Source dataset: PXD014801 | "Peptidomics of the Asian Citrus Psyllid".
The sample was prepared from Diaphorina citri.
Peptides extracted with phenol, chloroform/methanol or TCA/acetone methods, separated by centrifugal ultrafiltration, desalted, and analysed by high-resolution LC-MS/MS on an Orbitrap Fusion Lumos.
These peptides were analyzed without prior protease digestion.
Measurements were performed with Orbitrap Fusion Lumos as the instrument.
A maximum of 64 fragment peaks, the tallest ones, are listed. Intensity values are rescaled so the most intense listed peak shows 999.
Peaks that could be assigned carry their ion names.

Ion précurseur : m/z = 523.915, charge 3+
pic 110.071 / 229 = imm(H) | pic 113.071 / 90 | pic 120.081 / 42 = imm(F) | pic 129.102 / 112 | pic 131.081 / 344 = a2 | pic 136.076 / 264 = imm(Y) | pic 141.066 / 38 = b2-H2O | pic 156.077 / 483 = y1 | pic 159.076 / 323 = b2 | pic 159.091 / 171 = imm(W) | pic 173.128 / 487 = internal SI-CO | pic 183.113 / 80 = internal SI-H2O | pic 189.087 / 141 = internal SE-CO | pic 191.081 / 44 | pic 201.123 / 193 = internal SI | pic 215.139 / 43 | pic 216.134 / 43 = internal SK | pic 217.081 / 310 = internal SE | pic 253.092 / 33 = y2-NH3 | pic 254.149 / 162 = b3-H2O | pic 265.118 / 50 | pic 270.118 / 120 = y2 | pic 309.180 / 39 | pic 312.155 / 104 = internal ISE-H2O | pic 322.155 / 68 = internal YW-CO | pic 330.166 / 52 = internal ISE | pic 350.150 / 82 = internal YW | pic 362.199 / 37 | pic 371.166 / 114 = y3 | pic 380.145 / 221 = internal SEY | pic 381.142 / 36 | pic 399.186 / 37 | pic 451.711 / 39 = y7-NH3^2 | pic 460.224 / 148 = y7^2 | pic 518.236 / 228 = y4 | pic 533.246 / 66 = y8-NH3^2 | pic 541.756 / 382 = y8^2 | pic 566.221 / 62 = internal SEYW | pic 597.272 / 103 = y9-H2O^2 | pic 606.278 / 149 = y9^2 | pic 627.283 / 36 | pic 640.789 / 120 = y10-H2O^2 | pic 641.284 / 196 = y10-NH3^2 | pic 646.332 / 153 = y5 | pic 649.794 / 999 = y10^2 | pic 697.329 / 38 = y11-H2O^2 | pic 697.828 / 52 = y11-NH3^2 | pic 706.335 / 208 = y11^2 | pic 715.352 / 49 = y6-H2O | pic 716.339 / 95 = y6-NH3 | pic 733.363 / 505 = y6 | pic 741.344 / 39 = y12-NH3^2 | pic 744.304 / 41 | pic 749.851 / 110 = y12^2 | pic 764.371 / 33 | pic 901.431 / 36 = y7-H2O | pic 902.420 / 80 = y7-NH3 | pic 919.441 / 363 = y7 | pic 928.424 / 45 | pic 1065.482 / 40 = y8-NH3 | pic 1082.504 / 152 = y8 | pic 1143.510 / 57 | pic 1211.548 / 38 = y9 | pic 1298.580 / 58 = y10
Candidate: ASISEYWSKFTNH
Probability: 99%
Modifications: none; Elemental formula: C72H100N18O22; Calculated mass: 1568.7260 Da; Share of listed intensity explained: 92%; Cleavages seen: 12 of 12; From protein: Uncharacterized protein LOC108253501 (LOC108253501, A0A1S4ELN8); Position in protein: 23-35; Organism: Diaphorina citri; Precursor neutral mass: 1568.723 Da; Residues whose order the peaks leave open: none